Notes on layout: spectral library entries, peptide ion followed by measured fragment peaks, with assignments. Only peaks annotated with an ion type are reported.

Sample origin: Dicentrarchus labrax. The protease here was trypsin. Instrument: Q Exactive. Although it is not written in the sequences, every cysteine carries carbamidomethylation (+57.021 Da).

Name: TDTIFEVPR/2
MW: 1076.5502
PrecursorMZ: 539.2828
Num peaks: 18
84.045 8 E-H2O immonium
86.097 100 L/I immonium
120.081 33 F immonium
175.119 10 y1
189.087 8 a2
201.123 11 int. EV-CO
217.082 33 b2
229.119 13 int. EV
255.145 14 y2-NH3
272.172 10 y2
277.118 8 int. FE
300.119 20 b3-H2O
318.129 21 b3
371.240 23 y3
500.283 15 y4
647.350 74 y5
760.434 9 y6
861.479 9 y7
Confidence: confident, 99%

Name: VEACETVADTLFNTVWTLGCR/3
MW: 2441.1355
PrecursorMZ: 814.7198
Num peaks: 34
175.119 9 y1
198.087 5 int. NT-H2O
201.123 17 a2
216.098 5 int. NT
229.118 25 b2
232.075 6 int. AC
262.118 5 int. FN
290.080 6 int. CE
300.155 8 b3
335.149 6 y2
345.155 9 int. FNT-H2O
361.117 6 int. EAC
363.166 4 int. FNT
375.145 4 y3-NH3
392.171 30 y3
460.186 4 b4
505.255 21 y4
606.302 38 y5
672.266 11 b6-H2O
690.275 6 b6
771.333 8 b7-H2O
775.357 5 y6-NH3
789.345 8 b7
792.381 100 y6
891.450 29 y7
992.498 16 y8
1058.446 9 b10-H2O
1076.457 5 b10
1088.529 8 y9-H2O
1089.520 9 y9-NH3
1106.540 26 y9
1235.599 6 y10-H2O
1236.590 11 y10-NH3
1253.609 18 y10
Confidence: confident, 99%